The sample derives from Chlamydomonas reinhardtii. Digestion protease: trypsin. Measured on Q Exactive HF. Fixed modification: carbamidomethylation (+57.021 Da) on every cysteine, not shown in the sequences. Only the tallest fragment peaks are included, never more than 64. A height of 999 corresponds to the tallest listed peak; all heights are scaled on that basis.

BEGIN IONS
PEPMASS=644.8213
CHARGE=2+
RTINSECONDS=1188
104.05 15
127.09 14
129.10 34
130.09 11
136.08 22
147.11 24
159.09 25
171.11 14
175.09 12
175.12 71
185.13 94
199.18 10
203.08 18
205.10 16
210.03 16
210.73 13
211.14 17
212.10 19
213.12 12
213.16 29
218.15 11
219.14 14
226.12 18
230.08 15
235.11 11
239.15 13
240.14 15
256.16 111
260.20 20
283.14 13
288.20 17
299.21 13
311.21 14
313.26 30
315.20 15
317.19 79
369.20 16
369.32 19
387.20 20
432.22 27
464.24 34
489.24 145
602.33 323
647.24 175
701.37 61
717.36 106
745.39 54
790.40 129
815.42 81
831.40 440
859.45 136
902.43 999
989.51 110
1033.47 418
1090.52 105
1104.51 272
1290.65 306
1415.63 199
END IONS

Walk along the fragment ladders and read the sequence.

The precursor at m/z 644.8213, charge 2+, has a neutral mass of 1287.628 Da.

y ions in order from the C-terminus, measured from water plus a proton (19.018):
y1 175.12: +156.10 = R
y3 317.19: +142.07 = possibly A + A
y4 432.22: +115.03 = D
y5 489.24: +57.02 = G
y6 602.33: +113.09 = L/I
y7 717.36: +115.03 = D
y8 831.40: +114.04 = N
y9 902.43: +71.03 = A
y10 1033.47: +131.04 = M
y11 1104.51: +71.04 = A
Subtract the last y ion from the whole peptide (MH+): 184.13 = a gap that could be A + L/I

b ions, from the N-terminus, starting at a proton (1.007):
b2 185.13: +184.12 = a gap that could be A + L/I
b3 256.16: +71.03 = A
b4 387.20: +131.04 = M

Together the steps give [gap 184.12]AMANDLGD[gap 142.07]R, with each open stretch written as its mass. Read L as L or I.

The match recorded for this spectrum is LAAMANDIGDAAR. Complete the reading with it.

184.12 = LA (calculated 184.121)
142.07 = AA (calculated 142.074)
The peptide's calculated mass is 1287.624 Da.

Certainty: 0.99
Fragment matches: 104.05 is Imm-M | 171.11 is int IG | 175.09 is int AM-CO | 175.12 is y1+ | 185.13 is b2+ | 203.08 is int AM | 256.16 is b3+ | 317.19 is y3+ | 369.20 is b4-H2O+ | 387.20 is b4+ | 432.22 is y4+ | 489.24 is y5+ | 602.33 is y6+ | 717.36 is y7+ | 831.40 is y8+ | 902.43 is y9+ | 1033.47 is y10+ | 1104.51 is y11+